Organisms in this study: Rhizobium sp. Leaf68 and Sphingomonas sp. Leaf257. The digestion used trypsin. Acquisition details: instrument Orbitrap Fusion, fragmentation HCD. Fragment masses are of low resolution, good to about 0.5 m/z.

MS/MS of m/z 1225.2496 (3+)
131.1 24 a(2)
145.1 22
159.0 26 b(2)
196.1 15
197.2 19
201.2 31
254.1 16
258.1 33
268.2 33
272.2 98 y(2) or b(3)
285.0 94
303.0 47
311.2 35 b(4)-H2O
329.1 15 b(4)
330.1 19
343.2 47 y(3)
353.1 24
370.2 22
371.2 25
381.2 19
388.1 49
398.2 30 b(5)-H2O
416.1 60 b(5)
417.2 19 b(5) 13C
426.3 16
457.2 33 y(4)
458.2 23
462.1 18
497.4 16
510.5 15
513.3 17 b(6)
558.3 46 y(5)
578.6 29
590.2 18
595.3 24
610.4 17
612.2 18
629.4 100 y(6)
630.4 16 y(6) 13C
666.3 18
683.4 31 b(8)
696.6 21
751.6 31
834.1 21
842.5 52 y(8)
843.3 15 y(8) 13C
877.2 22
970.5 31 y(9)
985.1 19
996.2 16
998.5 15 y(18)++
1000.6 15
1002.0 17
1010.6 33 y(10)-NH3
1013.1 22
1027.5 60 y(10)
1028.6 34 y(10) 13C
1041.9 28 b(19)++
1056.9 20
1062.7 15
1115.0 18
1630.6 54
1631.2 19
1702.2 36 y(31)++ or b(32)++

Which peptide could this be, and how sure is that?
SAIGSPVATIQMEDYDKC(cam)DAIFSFGQNVATNAPR
How sure: 0.99

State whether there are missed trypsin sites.
1 in total, after K17.

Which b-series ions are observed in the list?
b2, b4, b5, b6, b8 and b19.